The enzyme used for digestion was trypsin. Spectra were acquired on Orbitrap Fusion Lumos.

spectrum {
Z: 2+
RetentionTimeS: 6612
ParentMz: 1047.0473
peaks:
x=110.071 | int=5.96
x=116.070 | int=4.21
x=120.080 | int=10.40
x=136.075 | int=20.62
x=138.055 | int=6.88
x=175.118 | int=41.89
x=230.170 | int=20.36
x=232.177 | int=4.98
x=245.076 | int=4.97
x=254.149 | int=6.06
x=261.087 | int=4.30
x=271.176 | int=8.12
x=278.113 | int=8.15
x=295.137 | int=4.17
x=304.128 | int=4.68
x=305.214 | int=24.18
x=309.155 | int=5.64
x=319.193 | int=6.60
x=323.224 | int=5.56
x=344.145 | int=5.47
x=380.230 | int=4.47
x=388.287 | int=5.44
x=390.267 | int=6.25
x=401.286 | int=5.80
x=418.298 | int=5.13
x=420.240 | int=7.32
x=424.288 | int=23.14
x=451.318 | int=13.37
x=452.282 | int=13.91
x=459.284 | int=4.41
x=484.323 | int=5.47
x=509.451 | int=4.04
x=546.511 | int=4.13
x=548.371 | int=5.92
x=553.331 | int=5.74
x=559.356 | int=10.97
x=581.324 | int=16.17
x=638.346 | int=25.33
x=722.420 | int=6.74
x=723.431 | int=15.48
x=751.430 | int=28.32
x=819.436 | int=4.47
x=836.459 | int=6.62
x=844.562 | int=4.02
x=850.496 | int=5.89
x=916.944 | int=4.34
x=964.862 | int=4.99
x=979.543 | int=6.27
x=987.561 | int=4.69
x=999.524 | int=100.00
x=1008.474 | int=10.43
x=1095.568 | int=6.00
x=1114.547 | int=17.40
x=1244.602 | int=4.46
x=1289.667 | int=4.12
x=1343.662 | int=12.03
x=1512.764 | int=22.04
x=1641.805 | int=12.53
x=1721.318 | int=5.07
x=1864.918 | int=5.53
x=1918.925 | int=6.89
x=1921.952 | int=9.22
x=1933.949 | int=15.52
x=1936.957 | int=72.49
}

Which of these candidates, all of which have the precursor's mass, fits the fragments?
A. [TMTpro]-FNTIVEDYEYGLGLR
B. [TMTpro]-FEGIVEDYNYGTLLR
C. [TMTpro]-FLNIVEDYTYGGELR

Candidate B.

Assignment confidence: 99%
Ions assigned: 120.080 -> imm F; 136.075 -> imm Y; 175.118 -> y1; 245.076 -> int ED; 271.176 -> y2-NH3; 278.113 -> int YN; 305.214 -> whole tag; 344.145 -> int VED; 401.286 -> y3; 424.288 -> a1; 452.282 -> b1; 484.323 -> y4-H2O; 553.331 -> a2; 559.356 -> y5; 581.324 -> b2; 638.346 -> b3; 722.420 -> y6; 723.431 -> a4; 751.430 -> b4; 819.436 -> y7-NH3; 836.459 -> y7; 850.496 -> b5; 979.543 -> b6; 999.524 -> y8; 1114.547 -> y9; 1512.764 -> y13; 1641.805 -> y14